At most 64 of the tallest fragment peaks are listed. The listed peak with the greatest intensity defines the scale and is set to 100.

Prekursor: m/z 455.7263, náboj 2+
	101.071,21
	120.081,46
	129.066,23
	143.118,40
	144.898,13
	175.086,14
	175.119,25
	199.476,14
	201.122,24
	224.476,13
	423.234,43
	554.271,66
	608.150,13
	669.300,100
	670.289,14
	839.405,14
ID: AGLDMFTR (confidence 50%); else AGIDMFTR (confidence 50%)
The I/L forms fit the peaks equally well.
Measured neutral mass: 909.438 Da
Identified fragments under the best match: [(669.300, "y5"), (554.271, "y4"), (120.081, "immonium F"), (423.234, "y3"), (175.119, "y1"), (129.066, "b2"), (101.071, "a2"), (839.405, "y7")]

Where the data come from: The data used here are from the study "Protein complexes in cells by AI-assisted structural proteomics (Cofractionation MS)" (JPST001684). Sampled organism(s): Bacillus subtilis subsp. subtilis str. 168. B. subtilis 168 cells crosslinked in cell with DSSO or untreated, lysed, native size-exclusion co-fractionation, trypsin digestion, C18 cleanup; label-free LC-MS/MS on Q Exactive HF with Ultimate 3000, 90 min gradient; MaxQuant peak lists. Sample details: strain: 168. Protease: trypsin.